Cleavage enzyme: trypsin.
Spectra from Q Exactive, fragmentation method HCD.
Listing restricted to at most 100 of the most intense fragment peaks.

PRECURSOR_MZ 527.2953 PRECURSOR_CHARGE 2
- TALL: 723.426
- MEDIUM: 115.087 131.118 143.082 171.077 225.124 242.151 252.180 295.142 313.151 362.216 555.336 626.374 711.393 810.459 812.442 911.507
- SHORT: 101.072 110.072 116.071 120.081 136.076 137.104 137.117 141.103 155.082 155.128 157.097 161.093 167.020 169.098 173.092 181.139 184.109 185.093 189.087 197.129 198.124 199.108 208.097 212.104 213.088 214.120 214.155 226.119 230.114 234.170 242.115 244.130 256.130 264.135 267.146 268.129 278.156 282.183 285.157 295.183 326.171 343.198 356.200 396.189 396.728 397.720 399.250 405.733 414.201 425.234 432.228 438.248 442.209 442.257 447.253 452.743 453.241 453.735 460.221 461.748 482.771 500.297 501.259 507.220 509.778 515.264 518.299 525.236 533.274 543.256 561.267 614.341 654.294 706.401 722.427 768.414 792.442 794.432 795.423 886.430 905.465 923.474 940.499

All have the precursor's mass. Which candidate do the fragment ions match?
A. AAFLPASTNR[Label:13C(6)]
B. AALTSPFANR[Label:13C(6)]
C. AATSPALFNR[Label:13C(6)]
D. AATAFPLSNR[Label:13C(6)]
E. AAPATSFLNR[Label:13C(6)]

C, peptide AATSPALFNR[Label:13C(6)]. The number of matched b and y ions is 4 for A, 4 for B, 12 for C, 7 for D and 5 for E.

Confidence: 99%
Identified fragments: {"a(2)": 115.087, "imm F": 120.081, "b(2)": 143.082, "y(1)": 181.139, "b(3)-H2O": 226.119, "b(3)": 244.130, "int(SPA)": 256.130, "y(2)-NH3": 278.156, "int(PAL)": 282.183, "y(2)": 295.183, "b(4)-H2O": 313.151, "y(6)^2": 362.216, "y(7)-H2O^2": 396.728, "y(7)^2": 405.733, "y(3)": 442.257, "y(8)-H2O^2": 447.253, "y(9)-H2O^2": 482.771, "y(4)": 555.336, "y(5)": 626.374, "y(6)-NH3": 706.401, "y(6)": 723.426, "y(7)-H2O": 792.442, "y(7)": 810.459, "y(8)": 911.507}